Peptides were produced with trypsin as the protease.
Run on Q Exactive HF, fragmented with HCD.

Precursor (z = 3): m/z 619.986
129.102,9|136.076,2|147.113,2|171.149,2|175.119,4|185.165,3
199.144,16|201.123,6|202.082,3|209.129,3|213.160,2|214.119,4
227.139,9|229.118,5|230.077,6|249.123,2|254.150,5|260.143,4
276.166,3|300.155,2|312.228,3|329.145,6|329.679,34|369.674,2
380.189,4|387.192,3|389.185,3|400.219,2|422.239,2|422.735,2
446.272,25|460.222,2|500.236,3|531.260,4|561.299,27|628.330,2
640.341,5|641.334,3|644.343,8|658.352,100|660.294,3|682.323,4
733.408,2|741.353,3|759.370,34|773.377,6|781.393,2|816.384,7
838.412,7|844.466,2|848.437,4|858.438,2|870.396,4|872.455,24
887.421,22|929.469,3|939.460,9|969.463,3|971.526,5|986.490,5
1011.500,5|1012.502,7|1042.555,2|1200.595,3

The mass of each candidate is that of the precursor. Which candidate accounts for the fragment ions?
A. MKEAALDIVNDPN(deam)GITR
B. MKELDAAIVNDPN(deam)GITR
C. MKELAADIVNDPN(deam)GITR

Candidate A.

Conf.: 0.99
Annotated peaks: y1 at 175.119; internal IV-CO at 185.165; internal LD-CO at 201.123; internal ND-CO at 202.082; internal IV at 213.160; internal VN at 214.119; internal LD at 229.118; internal ND at 230.077; b2 at 260.143; y2 at 276.166; internal ALD at 300.155; internal VND at 329.145; y6++ at 329.679; b7++ at 380.189; y7++ at 387.192; b3 at 389.185; internal KEAA at 400.219; y4 at 446.272; b4 at 460.222; b5 at 531.260; y5 at 561.299; y6-H2O at 640.341; b6 at 644.343; y6 at 658.352; b7-H2O at 741.353; b7 at 759.370; y7 at 773.377; y8-NH3 at 870.396; b8 at 872.455; y8 at 887.421; precursor++ at 929.469; y9-NH3 at 969.463; b9 at 971.526; y9 at 986.490; b11 at 1200.595